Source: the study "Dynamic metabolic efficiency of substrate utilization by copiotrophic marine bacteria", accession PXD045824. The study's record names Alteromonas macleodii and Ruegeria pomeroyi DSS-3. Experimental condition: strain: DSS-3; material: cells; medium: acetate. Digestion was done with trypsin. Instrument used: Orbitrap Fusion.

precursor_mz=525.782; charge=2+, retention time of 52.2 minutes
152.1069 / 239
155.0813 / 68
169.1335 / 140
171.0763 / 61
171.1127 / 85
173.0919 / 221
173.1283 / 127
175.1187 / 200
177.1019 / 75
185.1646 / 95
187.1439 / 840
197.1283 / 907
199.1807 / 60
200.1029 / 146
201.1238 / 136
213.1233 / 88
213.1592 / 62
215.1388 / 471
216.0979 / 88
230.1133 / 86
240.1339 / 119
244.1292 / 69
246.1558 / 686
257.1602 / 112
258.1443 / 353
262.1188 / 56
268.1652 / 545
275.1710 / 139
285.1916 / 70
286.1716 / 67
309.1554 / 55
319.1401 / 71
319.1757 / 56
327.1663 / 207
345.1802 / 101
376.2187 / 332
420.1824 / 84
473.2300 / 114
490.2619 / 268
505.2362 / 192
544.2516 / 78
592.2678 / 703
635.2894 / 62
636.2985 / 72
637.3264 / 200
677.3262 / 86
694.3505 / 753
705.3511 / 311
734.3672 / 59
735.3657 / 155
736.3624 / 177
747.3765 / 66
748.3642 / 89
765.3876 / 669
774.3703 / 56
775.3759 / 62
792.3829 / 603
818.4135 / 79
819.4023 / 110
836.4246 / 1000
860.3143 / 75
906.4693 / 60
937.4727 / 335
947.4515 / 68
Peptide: LTAAGFNTQK (firm)
Molecular formula: C46H75N13O15 | Matched intensity: 60% | Cleavages seen: 8 of 9 | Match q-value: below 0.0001 | Protein: Peptidoglycan binding domain protein (SPO3488, Q5LMS4) | Neutral mass: 1049.549 Da
Annotated peaks:
- 155.08: internal TA-H2O
- 173.09: internal TA
- 187.14: a2
- 197.13: b2-H2O
- 200.10: internal AAG
- 215.14: b2
- 216.10: internal NT
- 230.11: internal TQ
- 244.13: internal TAA
- 257.16: y2-H2O
- 258.14: y2-NH3
- 262.12: internal FN
- 268.17: b3-H2O
- 275.17: y2
- 319.14: internal GFN
- 376.22: y3
- 473.23: y4-NH3
- 490.26: y4
- 637.33: y5
- 677.33: y6-NH3
- 694.35: y6
- 747.38: y7-H2O
- 748.36: y7-NH3
- 765.39: y7
- 818.41: y8-H2O
- 819.40: y8-NH3
- 836.42: y8
- 937.47: y9